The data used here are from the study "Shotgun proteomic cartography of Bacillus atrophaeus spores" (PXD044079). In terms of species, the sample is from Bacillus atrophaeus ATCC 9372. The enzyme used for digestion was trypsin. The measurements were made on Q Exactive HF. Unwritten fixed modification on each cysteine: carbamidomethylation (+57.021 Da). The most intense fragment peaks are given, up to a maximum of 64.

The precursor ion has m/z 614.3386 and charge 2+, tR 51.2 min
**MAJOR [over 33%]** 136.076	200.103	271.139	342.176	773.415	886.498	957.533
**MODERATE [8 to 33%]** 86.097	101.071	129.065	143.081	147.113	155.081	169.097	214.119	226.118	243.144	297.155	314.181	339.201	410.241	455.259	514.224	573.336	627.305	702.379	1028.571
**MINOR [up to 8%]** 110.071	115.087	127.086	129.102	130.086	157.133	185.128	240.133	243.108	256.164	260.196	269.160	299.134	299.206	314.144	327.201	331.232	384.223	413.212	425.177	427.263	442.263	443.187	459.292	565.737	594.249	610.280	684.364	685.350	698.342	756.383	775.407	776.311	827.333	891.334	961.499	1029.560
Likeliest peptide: GAAAAIAENQALK (firm, 99%)
Error: +0.6 ppm
Bond coverage: 11 of 12
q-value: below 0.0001
Species: Bacillus atrophaeus
Neutral mass: 1226.663 Da
Stretches of unproven order: G1-A2
Labelled peaks: 86.097 = imm L/I, 101.071 = a2, 115.087 = AA-CO internal, 129.065 = b2, 129.102 = y1-H2O, 130.086 = y1-NH3, 143.081 = AA internal, 147.113 = y1, 157.133 = AI-CO internal, 185.128 = AI internal, 200.103 = b3, 214.119 = AAA internal, 243.108 = NQ internal, 243.144 = a4, 256.164 = AAI internal, 260.196 = y2, 271.139 = b4, 314.144 = NQA internal, 314.181 = a5, 327.201 = AAAI internal, 331.232 = y3, 342.176 = b5, 427.263 = a6, 442.263 = y4-NH3, 443.187 = AENQ internal, 455.259 = b6, 459.292 = y4, 573.336 = y5, 684.364 = y6-H2O, 685.350 = y6-NH3, 702.379 = y6, 756.383 = y7-NH3, 773.415 = y7, 886.498 = y8, 957.533 = y9, 1028.571 = y10